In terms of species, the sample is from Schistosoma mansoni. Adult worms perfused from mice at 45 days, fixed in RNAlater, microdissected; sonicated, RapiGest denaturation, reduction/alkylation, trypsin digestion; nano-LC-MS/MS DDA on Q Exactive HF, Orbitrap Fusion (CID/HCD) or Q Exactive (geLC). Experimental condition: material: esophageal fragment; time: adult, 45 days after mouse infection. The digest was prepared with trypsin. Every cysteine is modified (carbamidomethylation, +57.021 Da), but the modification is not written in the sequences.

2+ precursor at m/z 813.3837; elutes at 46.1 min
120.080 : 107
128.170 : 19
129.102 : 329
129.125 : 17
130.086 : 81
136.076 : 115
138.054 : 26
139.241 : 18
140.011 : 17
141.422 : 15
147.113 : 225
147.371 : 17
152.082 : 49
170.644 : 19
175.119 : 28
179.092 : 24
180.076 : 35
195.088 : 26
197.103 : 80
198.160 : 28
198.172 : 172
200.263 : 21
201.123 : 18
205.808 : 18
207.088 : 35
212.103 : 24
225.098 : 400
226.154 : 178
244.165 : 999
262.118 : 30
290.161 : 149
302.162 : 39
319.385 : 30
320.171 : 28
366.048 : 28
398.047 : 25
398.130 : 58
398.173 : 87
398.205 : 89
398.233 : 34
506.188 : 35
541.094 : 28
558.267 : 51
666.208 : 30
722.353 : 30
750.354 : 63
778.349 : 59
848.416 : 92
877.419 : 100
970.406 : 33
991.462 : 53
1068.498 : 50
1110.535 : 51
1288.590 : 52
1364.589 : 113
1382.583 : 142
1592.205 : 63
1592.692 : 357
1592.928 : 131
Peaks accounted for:
ion	m/z
y(2)	244.165
b(2)	225.098
y(1)-H2O	129.102
y(1)	147.113
y(2)-H2O	226.154
immonium Y	136.076
b(12)-H2O	1364.589
immonium F	120.080
b(8)	877.419
y(7)	848.416
y(1)-NH3	130.086
a(2)	197.103
a(7)	750.354
b(7)	778.349
b(9)	991.462
y(11)	1288.590
b(5)	558.267
y(9)	1068.498
internal NFED	506.188
b(2)-H2O	207.088
internal NF	262.118
b(3)-H2O	320.171
internal SL	201.123
Possible sequences: {"HSLGYGYVNFEDPK": "high, 99%"}
Mods: none
Precursor error: +0.4 ppm
Intensity explained: 62%
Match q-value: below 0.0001
Source protein: Polyadenylate-binding protein (G4VQ61)
Neutral mass: 1624.753 Da
Residues the ladder does not order: H1-S2, G4-Y5, G6-Y7, F10-D12